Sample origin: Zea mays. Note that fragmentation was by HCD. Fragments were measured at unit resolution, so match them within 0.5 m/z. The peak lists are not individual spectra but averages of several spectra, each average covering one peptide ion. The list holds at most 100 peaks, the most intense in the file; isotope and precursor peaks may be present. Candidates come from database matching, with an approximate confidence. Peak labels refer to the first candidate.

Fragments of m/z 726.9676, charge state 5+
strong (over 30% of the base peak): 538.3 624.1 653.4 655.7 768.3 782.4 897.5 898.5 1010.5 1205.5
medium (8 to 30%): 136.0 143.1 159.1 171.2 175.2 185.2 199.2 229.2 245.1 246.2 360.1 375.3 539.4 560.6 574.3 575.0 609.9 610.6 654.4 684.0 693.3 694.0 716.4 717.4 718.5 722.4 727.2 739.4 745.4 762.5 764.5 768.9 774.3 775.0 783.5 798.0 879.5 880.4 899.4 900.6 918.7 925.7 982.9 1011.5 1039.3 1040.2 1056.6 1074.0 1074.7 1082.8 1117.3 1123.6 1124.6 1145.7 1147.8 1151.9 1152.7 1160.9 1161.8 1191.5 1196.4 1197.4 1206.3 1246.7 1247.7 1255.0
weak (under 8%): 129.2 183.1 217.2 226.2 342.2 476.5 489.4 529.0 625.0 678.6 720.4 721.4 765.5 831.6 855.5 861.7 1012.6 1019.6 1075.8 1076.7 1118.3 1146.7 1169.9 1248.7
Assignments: 136.0 imm. Y, 143.1 a2, 159.1 imm. W, 171.2 b2, 175.2 y1, 229.2 y2-NH3, 246.2 y2, 375.3 y3, 538.3 y4, 539.4 y4 M+1, 574.3 b10^2, 624.1 b11^2, 653.4 y5, 654.4 y5 M+1, 655.7 b17^3, 678.6 b6, 782.4 y6, 783.5 y6 M+1, 861.7 b15^2, 880.4 y7-NH3, 897.5 y7, 898.5 y7 M+1, 925.7 b16^2, 982.9 b17^2, 1010.5 y8, 1011.5 y8 M+1, 1019.6 b9, 1039.3 b18^2, 1082.8 b19^2, 1117.3 b20-H2O^2, 1123.6 y9, 1124.6 y9 M+1, 1160.9 b21-H2O^2, 1169.9 b21^2, 1205.5 b22^2, 1246.7 b11, 1247.7 b11 M+1, 1255.0 b23^2
Top candidate: GLAWLHHGFQVPQIHQNLSSSAVLLDEDYEAR, probability 0.99
Formula: C163H244N46O49
Calculated mass: 3629.8015 Da
Stretches of unproven order: G1-L2, A3-H6, H7-F9, P12-H15